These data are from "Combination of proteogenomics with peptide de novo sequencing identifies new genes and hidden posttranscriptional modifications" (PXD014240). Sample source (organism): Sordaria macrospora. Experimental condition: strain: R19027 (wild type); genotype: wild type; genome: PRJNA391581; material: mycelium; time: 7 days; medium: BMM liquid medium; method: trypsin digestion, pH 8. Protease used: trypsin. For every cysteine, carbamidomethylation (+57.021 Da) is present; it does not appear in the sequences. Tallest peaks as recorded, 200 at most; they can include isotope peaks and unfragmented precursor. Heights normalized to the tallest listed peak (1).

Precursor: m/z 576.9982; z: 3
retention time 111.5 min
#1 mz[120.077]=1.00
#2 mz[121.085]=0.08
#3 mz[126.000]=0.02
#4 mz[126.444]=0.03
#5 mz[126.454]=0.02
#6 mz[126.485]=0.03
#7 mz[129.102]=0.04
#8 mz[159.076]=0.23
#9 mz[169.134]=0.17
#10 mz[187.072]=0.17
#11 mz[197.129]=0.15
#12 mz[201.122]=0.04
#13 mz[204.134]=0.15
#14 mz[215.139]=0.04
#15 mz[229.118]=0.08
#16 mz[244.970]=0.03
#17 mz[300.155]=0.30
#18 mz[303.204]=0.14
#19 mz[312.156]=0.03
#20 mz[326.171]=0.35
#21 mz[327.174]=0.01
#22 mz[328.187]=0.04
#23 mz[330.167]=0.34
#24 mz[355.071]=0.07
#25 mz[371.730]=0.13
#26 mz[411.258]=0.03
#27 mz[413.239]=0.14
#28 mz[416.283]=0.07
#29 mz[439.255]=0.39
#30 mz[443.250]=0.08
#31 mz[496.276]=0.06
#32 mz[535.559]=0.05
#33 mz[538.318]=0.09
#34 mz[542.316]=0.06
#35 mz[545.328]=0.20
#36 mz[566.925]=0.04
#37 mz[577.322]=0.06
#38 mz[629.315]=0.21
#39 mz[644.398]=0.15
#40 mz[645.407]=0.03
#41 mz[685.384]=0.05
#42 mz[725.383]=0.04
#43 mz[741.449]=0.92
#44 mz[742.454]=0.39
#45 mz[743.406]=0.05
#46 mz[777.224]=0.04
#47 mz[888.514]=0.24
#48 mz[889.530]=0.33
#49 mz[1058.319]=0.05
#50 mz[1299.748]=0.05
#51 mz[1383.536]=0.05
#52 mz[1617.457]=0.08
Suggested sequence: DAILTDLVFPVEIVGK
Probability: 0.99
Competing matches: none
Mass error: +1.1 ppm
Matched intensity: 68%
Cleavages seen: 11 of 15
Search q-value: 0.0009
Protein's organism: Sordaria macrospora
Peptide ends: one end was not made by the enzyme
Residues the ladder does not order: D1-A2, T5-D6, L7-V8, G15-K16
Interpreted peaks: y2 at 204.134; y3 at 303.204; y4 at 416.283; y5 at 545.328; y6 at 644.398; y7 at 741.449; y8 at 888.514; b2 at 187.072; b3 at 300.155; b4 at 413.239; b6 at 629.315; y1-H2O at 129.102; b5-H2O at 496.276; a2 at 159.076; internal-PV-CO at 169.134; internal-PV at 197.129; internal-DL-CO at 201.122; internal-LT at 215.139; internal-DL at 229.118; internal-LTD-H2O at 312.156; internal-PVE at 326.171; internal-DLV at 328.187; internal-LTD at 330.167; internal-PVEI at 439.255; internal-ILTD at 443.250; internal-PVE isotope at 327.174; y6 isotope at 645.407; y7 isotope at 742.454